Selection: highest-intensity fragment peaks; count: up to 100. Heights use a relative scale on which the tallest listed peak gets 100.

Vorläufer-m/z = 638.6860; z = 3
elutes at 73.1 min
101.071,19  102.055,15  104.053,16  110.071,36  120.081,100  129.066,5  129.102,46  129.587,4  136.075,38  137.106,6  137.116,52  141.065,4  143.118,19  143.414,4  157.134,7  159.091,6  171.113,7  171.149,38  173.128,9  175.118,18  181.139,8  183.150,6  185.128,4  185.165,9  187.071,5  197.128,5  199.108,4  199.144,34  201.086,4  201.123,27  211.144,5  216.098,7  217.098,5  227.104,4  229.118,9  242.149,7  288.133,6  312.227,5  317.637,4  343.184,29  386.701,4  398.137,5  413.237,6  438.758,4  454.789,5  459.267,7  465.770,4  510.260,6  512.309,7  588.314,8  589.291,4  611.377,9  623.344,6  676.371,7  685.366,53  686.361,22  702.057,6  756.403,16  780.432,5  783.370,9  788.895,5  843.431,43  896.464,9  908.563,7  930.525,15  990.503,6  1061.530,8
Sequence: VVLAEVIQAFSAPENAVR as its M+1 isotope
Probability correct: 0.85
Mods: none | Elemental formula: C86H141N23O26 | Calculated mass: 1912.0418 Da | Matched intensity: 56% | Backbone bonds with an ion: 12 of 17 | Organism: Homo sapiens | Order not shown by the fragments: A4-E5, I7-Q8, N15-V17
Identified fragments: immonium Q (101.07), immonium E (102.06), immonium F (120.08), AV-28 internal (143.12), LA-28 internal (157.13), AV internal (171.11), a2 (171.15), y1 (175.12), LA internal (185.13), PE-28 internal (199.11), b2 (199.14), AE internal (201.09), EV-28 internal (201.12), PE internal (227.10), EV internal (229.12), IQ internal (242.15), b3 (312.23), y6^2 (343.18), VLAE internal (413.24), y4 (459.27), b5 (512.31), y5 (588.31), b6 (611.38), y6 (685.37), y7 (756.40), y8 (843.43), y9 (990.50), y10 (1061.53)

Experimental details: Organism of origin: Homo sapiens. Sample details: material: cell lysate; method: SILAC, Q Exactive; silac pair: MCF-10A vs MCF-7. Proteolytic enzyme: trypsin. MS2 fragmentation method: HCD.